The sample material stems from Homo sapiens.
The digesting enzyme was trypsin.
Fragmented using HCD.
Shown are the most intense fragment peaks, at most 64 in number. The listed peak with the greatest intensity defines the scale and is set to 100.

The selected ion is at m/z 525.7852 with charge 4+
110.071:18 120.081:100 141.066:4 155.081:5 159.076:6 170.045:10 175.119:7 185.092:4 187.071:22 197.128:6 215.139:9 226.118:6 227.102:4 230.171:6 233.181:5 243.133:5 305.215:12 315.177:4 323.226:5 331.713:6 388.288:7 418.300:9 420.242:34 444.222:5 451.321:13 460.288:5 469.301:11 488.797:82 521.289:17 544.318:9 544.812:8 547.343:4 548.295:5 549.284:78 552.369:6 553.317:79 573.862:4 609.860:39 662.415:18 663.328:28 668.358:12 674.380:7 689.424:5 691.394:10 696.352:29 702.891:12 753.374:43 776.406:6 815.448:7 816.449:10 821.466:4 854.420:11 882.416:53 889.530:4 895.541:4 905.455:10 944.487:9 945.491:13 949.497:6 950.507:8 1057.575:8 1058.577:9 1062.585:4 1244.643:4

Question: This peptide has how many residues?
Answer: Its length is 13 residues.

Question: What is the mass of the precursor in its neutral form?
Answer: 2099.112 Da, the result of (m/z minus 1.00728) times 4.

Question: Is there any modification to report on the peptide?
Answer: Yes. Modification(s): a TMTpro tag on the N-terminus and a TMTpro tag on K13.

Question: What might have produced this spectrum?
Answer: (+304.21)-DEFGELEGTRPNK(+304.21) - confident, 99%

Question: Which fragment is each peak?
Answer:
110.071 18 unknown
120.081 100 imm. F
141.066 4 internal GT-18
155.081 5 unknown
159.076 6 internal GT
170.045 10 unknown
175.119 7 unknown
185.092 4 unknown
187.071 22 internal GE
197.128 6 unknown
215.139 9 internal EL-28
226.118 6 unknown
227.102 4 unknown
230.171 6 unknown
233.181 5 unknown
243.133 5 internal EL
305.215 12 whole tag
315.177 4 internal GTR
323.226 5 unknown
331.713 6 y3^2
388.288 7 unknown
418.300 9 unknown
420.242 34 b1
444.222 5 internal EGTR
451.321 13 y1
460.288 5 y5^2
469.301 11 unknown
488.797 82 y6^2
521.289 17 unknown
544.318 9 y7-18^2
544.812 8 unknown
547.343 4 unknown
548.295 5 unknown
549.284 78 b2
552.369 6 unknown
553.317 79 y7^2
573.862 4 unknown
609.860 39 y8^2
662.415 18 y3
663.328 28 unknown
668.358 12 a3
674.380 7 y9^2
689.424 5 unknown
691.394 10 unknown
696.352 29 b3
702.891 12 y10^2
753.374 43 b4
776.406 6 unknown
815.448 7 unknown
816.449 10 unknown
821.466 4 unknown
854.420 11 a5
882.416 53 b5
889.530 4 unknown
895.541 4 unknown
905.455 10 unknown
944.487 9 unknown
945.491 13 unknown
949.497 6 unknown
950.507 8 unknown
1057.575 8 unknown
1058.577 9 unknown
1062.585 4 unknown
1244.643 4 unknown

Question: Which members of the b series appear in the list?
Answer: b1, b2, b3, b4 and b5.

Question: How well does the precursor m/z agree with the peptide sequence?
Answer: The error is -1.3 ppm, given a calculated m/z of 525.7859.

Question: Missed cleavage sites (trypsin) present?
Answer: Zero.

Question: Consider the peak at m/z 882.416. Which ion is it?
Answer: Peak m/z 882.416 -> b5: the first 5 residues (DEFGE), charge 1+.